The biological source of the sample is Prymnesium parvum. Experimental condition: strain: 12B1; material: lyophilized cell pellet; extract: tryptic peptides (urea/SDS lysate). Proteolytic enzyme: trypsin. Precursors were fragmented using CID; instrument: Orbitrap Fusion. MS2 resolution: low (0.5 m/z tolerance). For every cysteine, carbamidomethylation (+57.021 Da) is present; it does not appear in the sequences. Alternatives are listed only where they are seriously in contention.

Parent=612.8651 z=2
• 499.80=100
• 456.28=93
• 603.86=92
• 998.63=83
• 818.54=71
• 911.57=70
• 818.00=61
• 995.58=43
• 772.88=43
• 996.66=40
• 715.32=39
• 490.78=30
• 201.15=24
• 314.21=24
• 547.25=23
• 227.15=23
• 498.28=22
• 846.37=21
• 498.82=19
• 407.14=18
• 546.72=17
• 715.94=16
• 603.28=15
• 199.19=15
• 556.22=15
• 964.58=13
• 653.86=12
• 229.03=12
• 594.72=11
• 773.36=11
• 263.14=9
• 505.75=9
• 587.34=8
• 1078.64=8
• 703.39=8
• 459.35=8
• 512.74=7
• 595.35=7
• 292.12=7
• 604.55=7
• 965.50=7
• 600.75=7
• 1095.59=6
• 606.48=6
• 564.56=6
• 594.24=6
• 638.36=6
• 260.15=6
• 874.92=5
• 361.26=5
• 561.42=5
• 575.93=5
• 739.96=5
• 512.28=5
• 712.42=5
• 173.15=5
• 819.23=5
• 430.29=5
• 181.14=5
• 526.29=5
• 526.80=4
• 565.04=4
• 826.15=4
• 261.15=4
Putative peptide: LLSPQVQQALK
P(correct): 99%
Error: -6.6 ppm
Share of listed intensity explained: 43%
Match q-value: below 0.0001
Protein's organism: Prymnesium parvum
Precursor neutral mass: 1223.716 Da
Stretches of unproven order: P4-V6, Q8-A9
Peak identities:
199.19,a2
227.15,b2
260.15,y2
314.21,b3
456.28,y8 2+
459.35,y4
499.80,y9 2+
556.22,y10 2+
587.34,y5
603.86,precursor-H2O 2+
638.36,b6
911.57,y8
998.63,y9
1078.64,b10